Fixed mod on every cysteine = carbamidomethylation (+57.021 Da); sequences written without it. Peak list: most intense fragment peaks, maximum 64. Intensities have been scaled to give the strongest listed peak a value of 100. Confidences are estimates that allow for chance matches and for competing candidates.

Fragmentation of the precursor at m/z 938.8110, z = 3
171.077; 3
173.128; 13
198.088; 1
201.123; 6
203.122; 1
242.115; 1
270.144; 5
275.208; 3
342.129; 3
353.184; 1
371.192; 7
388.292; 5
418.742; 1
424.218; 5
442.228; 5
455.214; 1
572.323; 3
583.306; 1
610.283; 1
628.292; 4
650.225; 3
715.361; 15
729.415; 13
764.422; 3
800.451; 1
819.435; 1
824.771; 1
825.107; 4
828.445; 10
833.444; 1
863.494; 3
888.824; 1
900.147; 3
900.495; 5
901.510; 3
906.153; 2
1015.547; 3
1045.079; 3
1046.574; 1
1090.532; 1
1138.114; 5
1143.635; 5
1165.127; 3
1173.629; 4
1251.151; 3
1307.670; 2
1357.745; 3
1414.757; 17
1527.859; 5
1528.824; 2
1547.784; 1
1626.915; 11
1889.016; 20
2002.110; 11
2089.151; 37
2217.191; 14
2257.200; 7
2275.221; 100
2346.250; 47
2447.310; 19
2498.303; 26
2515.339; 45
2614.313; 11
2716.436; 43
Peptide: SLS[+79.9663]TAGESLYVVLGVDKNTAPEDIKK [likely, 80%]; SLST[+79.9663]AGESLYVVLGVDKNTAPEDIKK [unlikely, 15%]
Observed mass: 2813.411 Da
What each peak is (best match): [(173.128, "a2"), (201.123, "b2"), (270.144, "b3-H3PO4"), (275.208, "y2"), (342.129, "PED internal"), (371.192, "b4-H3PO4"), (388.292, "y3"), (442.228, "b5-H3PO4"), (455.214, "PEDI internal"), (572.323, "y10++"), (583.306, "PEDIK internal"), (628.292, "b7-H3PO4"), (729.415, "y6"), (764.422, "y14++"), (800.451, "y7"), (863.494, "y16++"), (901.510, "y8"), (906.153, "prec-H3PO4+++"), (1015.547, "y9"), (1045.079, "y19++"), (1090.532, "b11-H3PO4"), (1138.114, "y21++"), (1143.635, "y10"), (1165.127, "y22-NH3++"), (1173.629, "y22++"), (1307.670, "y24++"), (1357.745, "y12"), (1414.757, "y13"), (1527.859, "y14"), (1626.915, "y15"), (1889.016, "y17"), (2002.110, "y18"), (2089.151, "y19"), (2257.200, "y21-H2O"), (2275.221, "y21"), (2346.250, "y22"), (2447.310, "y23"), (2614.313, "y24")]

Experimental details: Sampled organism(s): Carassius carassius. The sample: material: brain; extract: phosphopeptides (TiO2 enrichment). The digest was prepared with trypsin. MS/MS acquired on Q Exactive.